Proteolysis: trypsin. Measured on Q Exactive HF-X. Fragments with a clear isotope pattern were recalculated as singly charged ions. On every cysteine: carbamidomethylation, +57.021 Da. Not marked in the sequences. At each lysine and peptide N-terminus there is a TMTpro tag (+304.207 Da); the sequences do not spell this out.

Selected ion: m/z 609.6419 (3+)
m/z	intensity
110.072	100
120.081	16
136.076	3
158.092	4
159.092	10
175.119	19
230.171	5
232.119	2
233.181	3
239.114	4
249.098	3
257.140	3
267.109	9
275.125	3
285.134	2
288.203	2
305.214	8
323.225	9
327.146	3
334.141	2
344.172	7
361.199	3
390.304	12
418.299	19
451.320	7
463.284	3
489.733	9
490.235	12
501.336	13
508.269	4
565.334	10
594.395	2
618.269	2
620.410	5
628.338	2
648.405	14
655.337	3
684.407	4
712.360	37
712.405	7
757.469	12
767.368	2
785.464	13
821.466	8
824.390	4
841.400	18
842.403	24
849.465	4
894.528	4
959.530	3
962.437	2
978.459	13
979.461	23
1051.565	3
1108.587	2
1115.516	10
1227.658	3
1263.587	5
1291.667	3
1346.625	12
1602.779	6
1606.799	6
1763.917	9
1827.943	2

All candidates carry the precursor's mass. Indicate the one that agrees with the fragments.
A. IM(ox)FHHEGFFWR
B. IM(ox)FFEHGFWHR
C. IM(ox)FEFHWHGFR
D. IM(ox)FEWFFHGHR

A

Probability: 0.99
Ions assigned: 110.072: immonium H, 120.081: immonium F, 158.092: y1-NH3, 159.092: immonium W, 175.119: y1, 239.114: HE-CO internal, 249.098: HE-H2O internal, 257.140: FH-CO internal, 267.109: HE internal, 275.125: HH internal, 285.134: FH internal, 305.214: tag ion, 334.141: EGF internal, 344.172: y2-NH3, 361.199: y2, 390.304: a1, 418.299: b1, 489.733: y7 2+, 501.336: b2-CH4SO, 508.269: y3, 565.334: b2, 648.405: b3-CH4SO, 655.337: y4, 684.407: a3, 712.360: y5, 712.405: b3, 785.464: b4-CH4SO, 821.466: a4, 841.400: y6, 849.465: b4, 978.459: y7, 1051.565: b6-CH4SO, 1108.587: b7-CH4SO, 1115.516: y8